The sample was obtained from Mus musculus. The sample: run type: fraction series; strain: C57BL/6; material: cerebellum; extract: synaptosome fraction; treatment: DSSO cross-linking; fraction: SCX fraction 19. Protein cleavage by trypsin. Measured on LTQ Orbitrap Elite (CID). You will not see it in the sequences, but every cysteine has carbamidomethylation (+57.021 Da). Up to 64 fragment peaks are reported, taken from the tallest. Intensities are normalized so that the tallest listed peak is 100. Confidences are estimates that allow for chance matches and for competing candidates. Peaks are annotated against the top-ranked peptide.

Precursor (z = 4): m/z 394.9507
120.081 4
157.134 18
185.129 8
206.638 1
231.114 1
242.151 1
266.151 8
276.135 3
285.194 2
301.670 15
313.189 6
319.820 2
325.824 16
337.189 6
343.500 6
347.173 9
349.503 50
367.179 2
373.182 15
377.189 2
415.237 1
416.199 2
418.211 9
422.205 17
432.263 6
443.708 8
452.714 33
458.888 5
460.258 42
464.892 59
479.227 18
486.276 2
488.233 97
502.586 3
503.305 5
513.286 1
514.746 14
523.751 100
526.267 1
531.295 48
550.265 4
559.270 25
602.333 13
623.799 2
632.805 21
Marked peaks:
- imm. F, 120.081
- a2, 157.134
- b2, 185.129
- y3++, 206.638
- b3, 242.151
- internal GAF, 276.135
- a4, 285.194
- b4, 313.189
- y8+++, 325.824
- internal GAFA, 347.173
- y9+++, 349.503
- y10+++, 373.182
- y14++++, 377.189
- y11+++, 422.205
- a5, 432.263
- y7-H2O++, 443.708
- y7++, 452.714
- b5, 460.258
- y13+++, 464.892
- y8-H2O++, 479.227
- y8++, 488.233
- y14+++, 502.586
- b6-H2O, 513.286
- y9-H2O++, 514.746
- y9++, 523.751
- precursor+++, 526.267
- b6, 531.295
- y10-H2O++, 550.265
- y10++, 559.270
- b7, 602.333
- y11-H2O++, 623.799
- y11++, 632.805
Proposed peptide: AIGAFAAADS(fo)FDHKK
Certainty: 85%
Mass error: +3.5 ppm
Explained intensity: 91%
Cleavages seen: 9 of 14
Protein's organism: Mus musculus
Neutral mass: 1575.774 Da
Residues whose order the peaks leave open: D9-D12, H13-K15